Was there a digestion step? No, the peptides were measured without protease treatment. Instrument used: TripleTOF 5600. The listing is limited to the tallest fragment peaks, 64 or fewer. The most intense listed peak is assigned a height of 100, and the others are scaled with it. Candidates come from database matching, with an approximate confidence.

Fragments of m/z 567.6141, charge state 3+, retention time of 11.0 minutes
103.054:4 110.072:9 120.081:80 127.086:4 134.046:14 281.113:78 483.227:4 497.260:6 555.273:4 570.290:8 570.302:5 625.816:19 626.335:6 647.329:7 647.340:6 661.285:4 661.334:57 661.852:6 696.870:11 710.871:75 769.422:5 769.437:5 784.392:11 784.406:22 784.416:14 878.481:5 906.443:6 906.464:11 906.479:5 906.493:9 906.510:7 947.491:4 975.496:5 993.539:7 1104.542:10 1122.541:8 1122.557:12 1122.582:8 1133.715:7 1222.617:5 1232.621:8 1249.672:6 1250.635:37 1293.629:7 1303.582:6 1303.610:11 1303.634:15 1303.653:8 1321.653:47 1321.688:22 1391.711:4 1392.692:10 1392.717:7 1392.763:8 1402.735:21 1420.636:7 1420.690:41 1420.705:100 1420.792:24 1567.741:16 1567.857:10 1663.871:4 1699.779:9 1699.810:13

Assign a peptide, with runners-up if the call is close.
GPSGQKTIHSEQAVFD, probability 99%

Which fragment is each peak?
y1 (134.046), y2 (281.113), y12 (1402.735), b6 (555.273), b8 (769.422), b9 (906.479), b10 (993.539), b10(2+) (497.260), b11 (1122.557), b12 (1250.635), b12(2+) (625.816), b13 (1321.653), b13(2+) (661.334), b14 (1420.705), b14(2+) (710.871), b15 (1567.741), b15(2+) (784.392), b10-H2O (975.496), b11-H2O (1104.542), b12-H2O (1232.621), b13-H2O (1303.634), a2 (127.086), a9 (878.481), a12 (1222.617), a14 (1392.717), Imm-H (110.072), Imm-F (120.081)

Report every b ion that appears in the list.
b6, b8, b9, b10, b11, b12, b13, b14 and b15.